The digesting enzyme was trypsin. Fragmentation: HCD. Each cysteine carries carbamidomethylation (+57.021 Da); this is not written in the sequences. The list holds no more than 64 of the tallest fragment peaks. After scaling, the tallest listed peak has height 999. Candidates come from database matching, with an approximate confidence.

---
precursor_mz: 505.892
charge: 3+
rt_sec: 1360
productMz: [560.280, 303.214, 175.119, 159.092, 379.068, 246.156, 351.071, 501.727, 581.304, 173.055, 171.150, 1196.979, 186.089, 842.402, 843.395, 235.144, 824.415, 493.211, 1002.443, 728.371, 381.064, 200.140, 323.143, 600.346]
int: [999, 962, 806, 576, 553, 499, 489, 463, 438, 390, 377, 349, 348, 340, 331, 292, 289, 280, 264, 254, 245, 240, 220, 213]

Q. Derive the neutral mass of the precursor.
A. The expression (m/z − 1.00728) × 3 evaluates to 1514.654 Da.

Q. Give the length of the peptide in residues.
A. 12 residues long.

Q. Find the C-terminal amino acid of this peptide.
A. Arginine, R.

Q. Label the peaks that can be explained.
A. y1 +R (175.12) | y2 +K (303.21) | y4 +YD (581.30) | y5 +F (728.37) | y7 +CN (1002.44) | y7^2+ (501.73) | b2 +GD (173.06) | y7-NH3^2+ (493.21)

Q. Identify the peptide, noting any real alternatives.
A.
1. GDNNICNFYDKR: 99%

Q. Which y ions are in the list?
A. y1, y2, y4, y5 and y7.